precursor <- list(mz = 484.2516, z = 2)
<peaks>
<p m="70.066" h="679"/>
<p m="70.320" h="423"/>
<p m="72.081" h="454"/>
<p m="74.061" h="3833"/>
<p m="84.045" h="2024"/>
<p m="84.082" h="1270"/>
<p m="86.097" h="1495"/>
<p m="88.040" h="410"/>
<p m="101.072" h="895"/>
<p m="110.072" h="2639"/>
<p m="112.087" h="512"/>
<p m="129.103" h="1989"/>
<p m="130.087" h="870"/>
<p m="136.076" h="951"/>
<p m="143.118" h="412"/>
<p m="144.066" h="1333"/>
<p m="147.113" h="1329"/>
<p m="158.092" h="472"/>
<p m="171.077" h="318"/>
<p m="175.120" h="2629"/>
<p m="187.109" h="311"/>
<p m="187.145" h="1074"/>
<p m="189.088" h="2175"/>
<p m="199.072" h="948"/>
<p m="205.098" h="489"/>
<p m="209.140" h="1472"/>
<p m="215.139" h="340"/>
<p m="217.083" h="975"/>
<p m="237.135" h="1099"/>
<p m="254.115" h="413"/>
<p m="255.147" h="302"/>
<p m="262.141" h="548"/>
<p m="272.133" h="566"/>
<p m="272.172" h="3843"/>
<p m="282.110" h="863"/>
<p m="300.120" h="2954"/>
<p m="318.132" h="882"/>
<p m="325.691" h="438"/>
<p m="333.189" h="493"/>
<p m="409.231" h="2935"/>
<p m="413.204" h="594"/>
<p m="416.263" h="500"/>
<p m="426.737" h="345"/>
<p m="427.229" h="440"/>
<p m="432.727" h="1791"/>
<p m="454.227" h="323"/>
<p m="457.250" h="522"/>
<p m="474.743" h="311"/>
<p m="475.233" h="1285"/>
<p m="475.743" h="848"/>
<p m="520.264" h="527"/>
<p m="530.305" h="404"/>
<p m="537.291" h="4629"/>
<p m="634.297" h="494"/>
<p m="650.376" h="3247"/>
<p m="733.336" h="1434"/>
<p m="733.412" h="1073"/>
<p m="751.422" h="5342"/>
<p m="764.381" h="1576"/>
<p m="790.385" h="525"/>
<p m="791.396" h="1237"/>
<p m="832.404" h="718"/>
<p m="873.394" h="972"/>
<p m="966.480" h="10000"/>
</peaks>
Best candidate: DTTLQHPR 99%
Modifications: none
Formula: C40H66N14O14
Calculated monoisotopic mass: 966.4883 Da
Error: +0.4 ppm
Explained intensity: 56%
Bond coverage: 7 of 7
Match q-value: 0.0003
Observed mass: 966.489 Da
Residues the ladder does not order: none
Peak assignments:
- y1, 175.120
- y2, 272.172
- y3, 409.231
- y4, 537.291
- y5, 650.376
- y5²⁺, 325.691
- y6, 751.422
- y7²⁺, 426.737
- b2, 217.083
- b3, 318.132
- y1-NH3, 158.092
- y2-NH3, 255.147
- y4-NH3, 520.264
- y6-H2O, 733.412
- b2-H2O, 199.072
- b3-H2O, 300.120
- b4-H2O, 413.204
- a1, 88.040
- a2, 189.088
- parent-NH3²⁺, 475.743
- TL-CO internal, 187.145
- TL internal, 215.139
- imm(P), 70.066
- imm(T), 74.061
- imm(Q-NH3), 84.045
- imm(L/I), 86.097
- imm(Q), 101.072
- imm(H), 110.072
- imm(R-NH3), 112.087

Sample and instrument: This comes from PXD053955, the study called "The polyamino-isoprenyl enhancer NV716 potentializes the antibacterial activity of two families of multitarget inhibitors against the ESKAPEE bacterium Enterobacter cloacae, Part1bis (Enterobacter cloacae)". Taxonomy: Enterobacter cloacae. The sample: strain: ATCC 23355; material: cell lysate; extract: streptavidin enrichment of click-labelled proteins. Protein cleavage by trypsin. The measurements were made on Q Exactive Plus. Processing: isotope clusters collapsed and converted to charge 1; other peaks left as measured.